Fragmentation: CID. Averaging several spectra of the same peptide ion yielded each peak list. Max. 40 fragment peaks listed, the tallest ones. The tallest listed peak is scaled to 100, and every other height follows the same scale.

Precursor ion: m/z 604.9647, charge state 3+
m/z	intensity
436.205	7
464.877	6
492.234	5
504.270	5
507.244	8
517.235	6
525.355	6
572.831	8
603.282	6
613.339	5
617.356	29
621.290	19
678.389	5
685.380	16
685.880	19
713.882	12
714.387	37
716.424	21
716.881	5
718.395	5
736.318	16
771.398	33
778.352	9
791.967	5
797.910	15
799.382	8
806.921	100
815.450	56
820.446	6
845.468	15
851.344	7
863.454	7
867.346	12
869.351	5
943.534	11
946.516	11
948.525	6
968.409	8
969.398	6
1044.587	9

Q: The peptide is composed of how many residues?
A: It has 16 residues.

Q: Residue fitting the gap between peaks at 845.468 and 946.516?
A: Gap of 101.048 observed, consistent with residue mass 101.048 for threonine (T).

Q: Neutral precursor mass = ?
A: 1811.872 Da, calculated as (m/z − 1.00728) × 3.

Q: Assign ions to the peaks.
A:
m/z 436.205: y4
m/z 507.244: y5
m/z 621.290: y6
m/z 736.318: y7
m/z 867.346: y8
m/z 968.409: y9
m/z 778.352: y14^2
m/z 504.270: b4
m/z 617.356: b5
m/z 716.424: b6
m/z 845.468: b7
m/z 946.516: b8
m/z 603.282: y6-18
m/z 969.398: y9 M+1

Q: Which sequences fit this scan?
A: KEVFLVETMDNASSSR (0.99)

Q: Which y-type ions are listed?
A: y4, y5, y6, y7, y8, y9 and y14.

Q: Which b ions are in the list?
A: b4, b5, b6, b7 and b8.